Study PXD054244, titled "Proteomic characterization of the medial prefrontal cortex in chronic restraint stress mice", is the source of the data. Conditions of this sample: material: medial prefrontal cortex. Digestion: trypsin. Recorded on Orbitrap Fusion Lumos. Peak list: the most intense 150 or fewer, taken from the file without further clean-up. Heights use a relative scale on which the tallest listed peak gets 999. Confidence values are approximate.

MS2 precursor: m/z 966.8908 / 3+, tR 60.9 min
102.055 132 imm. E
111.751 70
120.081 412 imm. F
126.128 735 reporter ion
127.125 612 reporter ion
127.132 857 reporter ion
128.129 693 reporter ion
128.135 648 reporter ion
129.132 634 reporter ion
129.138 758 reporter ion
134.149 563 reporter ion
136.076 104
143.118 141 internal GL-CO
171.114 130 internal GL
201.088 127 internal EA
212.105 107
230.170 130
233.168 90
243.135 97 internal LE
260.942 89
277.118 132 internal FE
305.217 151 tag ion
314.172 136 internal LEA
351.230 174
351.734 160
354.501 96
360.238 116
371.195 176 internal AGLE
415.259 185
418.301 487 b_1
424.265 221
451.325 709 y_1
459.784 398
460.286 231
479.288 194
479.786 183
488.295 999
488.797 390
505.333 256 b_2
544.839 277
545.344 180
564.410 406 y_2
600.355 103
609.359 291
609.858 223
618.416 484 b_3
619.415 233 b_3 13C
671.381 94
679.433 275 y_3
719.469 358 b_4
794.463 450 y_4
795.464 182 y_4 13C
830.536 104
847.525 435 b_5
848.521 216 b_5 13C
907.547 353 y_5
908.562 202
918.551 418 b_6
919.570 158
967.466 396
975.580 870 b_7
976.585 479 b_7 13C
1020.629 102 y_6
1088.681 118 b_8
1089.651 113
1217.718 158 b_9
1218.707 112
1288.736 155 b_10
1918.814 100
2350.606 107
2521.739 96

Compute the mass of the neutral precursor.
The calculation (m/z − 1.00728) × 3 returns 2897.651 Da.

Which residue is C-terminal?
Lysine, written K.

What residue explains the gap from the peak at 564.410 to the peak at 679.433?
The residue mass of aspartate (D) is 115.027, which matches the gap of 115.023.

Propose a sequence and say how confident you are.
(tmtpro)-ISLTQAGLEALFESNLLDDLK(tmtpro) 99%